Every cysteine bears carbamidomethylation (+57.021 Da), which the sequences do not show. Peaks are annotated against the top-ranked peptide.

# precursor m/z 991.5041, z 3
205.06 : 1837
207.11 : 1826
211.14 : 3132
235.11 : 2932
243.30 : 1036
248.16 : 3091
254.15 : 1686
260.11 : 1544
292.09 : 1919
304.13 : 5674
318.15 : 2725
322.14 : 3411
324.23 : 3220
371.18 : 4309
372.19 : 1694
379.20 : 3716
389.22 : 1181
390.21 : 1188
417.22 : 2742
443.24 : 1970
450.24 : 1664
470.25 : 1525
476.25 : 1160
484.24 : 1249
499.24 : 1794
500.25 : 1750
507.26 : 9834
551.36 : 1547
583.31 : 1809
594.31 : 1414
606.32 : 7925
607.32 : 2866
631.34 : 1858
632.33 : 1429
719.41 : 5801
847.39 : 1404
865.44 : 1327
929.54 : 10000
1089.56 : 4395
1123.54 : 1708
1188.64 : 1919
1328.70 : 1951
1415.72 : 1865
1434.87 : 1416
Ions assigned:
248.16	y2 +TK
379.20	y3 +M
450.24	y4 +A
507.26	y5 +G
606.32	y6 +V
719.41	y7 +I
929.54	y9 +PI
1089.56	y10 +C
1188.64	y11 +V
235.11	b2 +YA
322.14	b3 +S
865.44	b8
1123.54	b11 +SNG
1328.70	y13-CH4SO
304.13	b3-H2O
631.34	b6-CH4SO
207.11	a2
205.06	internal M[Oxidation]G
211.14	internal PI
260.11	internal VC
292.09	internal SGM[Oxidation]
318.15	internal LM[Oxidation]G
324.23	internal PII
371.18	internal CPI
372.19	internal GISN
551.36	internal PIIVGA
Assignment: YASILM[Oxidation]GISNGVGTLSGM[Oxidation]VCPIIVGAMTK
Match confidence: 0.90
Competing matches: none found
Elemental formula: C128H218N32O40S4
Precursor mass error: +0.5 ppm
Intensity explained: 76%
Backbone bonds with an ion: 13 of 28
Precursor neutral mass: 2971.490 Da
Residues whose order the peaks leave open: Y1-A2, I4-I8, S9-G11, V12-M18, P21-I22, T28-K29

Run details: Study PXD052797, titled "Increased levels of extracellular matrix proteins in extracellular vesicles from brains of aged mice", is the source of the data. The origin of the sample is Mus musculus. Hemibrains collagenase-digested, differential centrifugation, sucrose gradient ultracentrifugation (EV fraction 2); 5 µg protein SDS-PAGE, three gel fractions per lane, trypsin digestion; LC-MS/MS on Q Exactive HF-X; spectral counting. Experimental condition: strain: C57BL/6J; material: brain extracellular vesicles. Proteins were cut into peptides with trypsin.